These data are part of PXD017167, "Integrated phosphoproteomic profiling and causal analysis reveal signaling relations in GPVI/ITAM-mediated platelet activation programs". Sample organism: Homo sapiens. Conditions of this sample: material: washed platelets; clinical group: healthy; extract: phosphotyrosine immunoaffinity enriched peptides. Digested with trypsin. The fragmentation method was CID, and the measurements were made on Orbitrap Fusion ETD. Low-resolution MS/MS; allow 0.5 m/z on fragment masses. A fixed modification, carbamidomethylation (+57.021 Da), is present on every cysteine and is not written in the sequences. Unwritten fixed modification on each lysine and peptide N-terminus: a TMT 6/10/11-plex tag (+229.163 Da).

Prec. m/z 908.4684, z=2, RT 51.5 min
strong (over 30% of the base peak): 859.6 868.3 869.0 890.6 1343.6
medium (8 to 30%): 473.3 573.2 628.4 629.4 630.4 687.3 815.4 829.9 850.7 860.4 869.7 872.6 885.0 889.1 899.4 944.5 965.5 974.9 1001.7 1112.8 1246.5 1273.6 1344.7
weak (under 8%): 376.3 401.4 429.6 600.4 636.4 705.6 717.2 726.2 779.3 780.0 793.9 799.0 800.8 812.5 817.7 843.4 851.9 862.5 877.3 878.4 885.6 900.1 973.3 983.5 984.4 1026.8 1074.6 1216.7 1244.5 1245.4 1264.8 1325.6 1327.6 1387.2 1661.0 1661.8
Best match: AELGSQEGY[Phospho]VPK, probability 0.99
Modifications: phosphorylation on Y9
Calculated monoisotopic mass: 1814.9221 Da
Precursor mass error: +0.1 ppm
Bonds covered: 7 of 11
Protein match: GRB2-related adapter protein 2 (GRAP2, O75791)
Protein's organism: Homo sapiens
Order not fixed by the main ion series: A1-L3, Q6-E7, G8-Y9
Peaks accounted for:
376.3,y1
473.3,y2
872.6,y5
1273.6,y9
600.4,b4
687.3,b5
944.5,b7
1244.5,b9
1343.6,b10
628.4,y9-H2O++
1325.6,b10-H2O
815.4,y4 or b6
1001.7,y6 or b8
899.4,precursor-H2O++
1344.7,b10 iso1